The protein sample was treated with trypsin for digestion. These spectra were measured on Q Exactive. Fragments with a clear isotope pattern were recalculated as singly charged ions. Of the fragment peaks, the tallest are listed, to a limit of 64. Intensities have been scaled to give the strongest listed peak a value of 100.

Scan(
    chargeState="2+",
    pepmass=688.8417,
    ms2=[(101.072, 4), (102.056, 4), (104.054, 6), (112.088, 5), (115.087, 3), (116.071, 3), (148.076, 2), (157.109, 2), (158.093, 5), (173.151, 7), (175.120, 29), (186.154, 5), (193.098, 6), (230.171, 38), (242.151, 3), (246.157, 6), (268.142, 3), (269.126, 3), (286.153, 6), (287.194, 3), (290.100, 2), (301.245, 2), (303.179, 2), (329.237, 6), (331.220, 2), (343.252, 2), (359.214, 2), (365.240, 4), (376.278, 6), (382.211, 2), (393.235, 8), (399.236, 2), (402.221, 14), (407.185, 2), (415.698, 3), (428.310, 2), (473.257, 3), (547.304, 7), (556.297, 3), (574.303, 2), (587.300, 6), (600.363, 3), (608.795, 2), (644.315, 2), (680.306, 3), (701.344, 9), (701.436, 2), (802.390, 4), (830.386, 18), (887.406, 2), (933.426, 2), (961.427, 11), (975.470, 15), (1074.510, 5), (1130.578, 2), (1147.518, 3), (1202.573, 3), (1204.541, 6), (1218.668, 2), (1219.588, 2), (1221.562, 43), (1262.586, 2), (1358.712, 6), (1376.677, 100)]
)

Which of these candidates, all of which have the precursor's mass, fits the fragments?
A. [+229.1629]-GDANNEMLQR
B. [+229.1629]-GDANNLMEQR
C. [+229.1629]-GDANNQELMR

The answer is [+229.1629]-GDANNEMLQR, option A.

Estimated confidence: confident, 99%
Fragment assignments:
ion	m/z
y1	175.120
y2	303.179
y4	547.304
y8	975.470
b1	287.194
b2	402.221
b3	473.257
b4	587.300
b5	701.344
b6	830.386
b7	961.427
b8	1074.510
b9	1202.573
y1-H2O	157.109
y1-NH3	158.093
y2-NH3	286.153
y3-NH3	399.236
y7-NH3	887.406
a6	802.390
p	1376.677
immonium Q	101.072
immonium E	102.056
immonium M	104.054
immonium R-NH3	112.088
cleaved tag	230.171